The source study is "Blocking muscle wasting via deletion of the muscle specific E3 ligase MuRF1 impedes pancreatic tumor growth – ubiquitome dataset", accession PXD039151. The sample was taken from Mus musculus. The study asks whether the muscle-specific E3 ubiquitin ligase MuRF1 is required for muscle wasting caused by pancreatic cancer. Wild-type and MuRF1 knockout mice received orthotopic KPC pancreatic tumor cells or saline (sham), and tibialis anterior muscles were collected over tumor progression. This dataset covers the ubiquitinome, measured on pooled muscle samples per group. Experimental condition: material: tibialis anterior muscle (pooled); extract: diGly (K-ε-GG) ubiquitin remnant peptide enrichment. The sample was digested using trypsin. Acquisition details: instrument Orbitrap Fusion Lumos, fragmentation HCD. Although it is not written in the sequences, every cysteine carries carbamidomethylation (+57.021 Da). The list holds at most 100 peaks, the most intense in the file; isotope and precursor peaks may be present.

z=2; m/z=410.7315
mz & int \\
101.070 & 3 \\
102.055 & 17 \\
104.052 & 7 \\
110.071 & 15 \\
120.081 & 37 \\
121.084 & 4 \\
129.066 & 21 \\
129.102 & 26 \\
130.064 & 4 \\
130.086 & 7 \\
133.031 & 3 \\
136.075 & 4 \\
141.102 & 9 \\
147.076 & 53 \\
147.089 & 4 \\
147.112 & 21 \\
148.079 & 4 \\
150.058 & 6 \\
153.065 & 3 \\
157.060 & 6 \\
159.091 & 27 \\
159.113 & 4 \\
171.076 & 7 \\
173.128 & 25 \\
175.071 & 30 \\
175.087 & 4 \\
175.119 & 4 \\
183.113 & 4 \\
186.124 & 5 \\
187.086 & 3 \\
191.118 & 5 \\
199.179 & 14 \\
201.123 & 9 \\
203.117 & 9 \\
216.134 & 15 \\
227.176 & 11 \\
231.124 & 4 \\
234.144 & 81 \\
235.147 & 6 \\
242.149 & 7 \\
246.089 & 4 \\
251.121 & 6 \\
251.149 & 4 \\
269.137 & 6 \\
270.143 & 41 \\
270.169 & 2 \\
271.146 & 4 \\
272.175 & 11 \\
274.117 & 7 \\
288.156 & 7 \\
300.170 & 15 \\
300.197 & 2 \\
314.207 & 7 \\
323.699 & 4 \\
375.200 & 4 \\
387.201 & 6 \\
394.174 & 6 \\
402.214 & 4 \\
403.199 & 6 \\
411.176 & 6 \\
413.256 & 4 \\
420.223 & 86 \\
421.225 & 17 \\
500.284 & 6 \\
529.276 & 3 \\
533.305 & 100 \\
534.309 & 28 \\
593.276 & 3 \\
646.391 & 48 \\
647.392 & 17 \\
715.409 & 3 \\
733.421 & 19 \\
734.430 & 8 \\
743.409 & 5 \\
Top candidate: SSILWSK (0.99)
Explained intensity: 77% | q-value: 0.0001 | Species: Mus musculus
Peak assignments: y1-H2O+ (129.102) | y1-NH3+ (130.086) | a2+ (147.076) | y1+ (147.112) | a2+ isotope (148.079) | b2-H2O+ (157.060) | W immonium (159.091) | int. SI-CO (173.128) | b2+ (175.071) | int. SI-H2O (183.113) | int. IL-CO (199.179) | int. SI (201.123) | y2-H2O+ (216.134) | int. IL (227.176) | y2+ (234.144) | y2+ isotope (235.147) | b3-H2O+ (270.143) | b3-H2O+ isotope (271.146) | int. LW-CO (272.175) | int. WS (274.117) | b3+ (288.156) | int. LW (300.170) | int. SIL (314.207) | y5++ (323.699) | int. LWS (387.201) | precursor-NH3++ (402.214) | y3-NH3+ (403.199) | int. ILW (413.256) | y3+ (420.223) | y3+ isotope (421.225) | int. SILW (500.284) | y4+ (533.305) | y4+ isotope (534.309) | y5+ (646.391) | y5+ isotope (647.392) | y6-H2O+ (715.409) | y6+ (733.421) | y6+ isotope (734.430)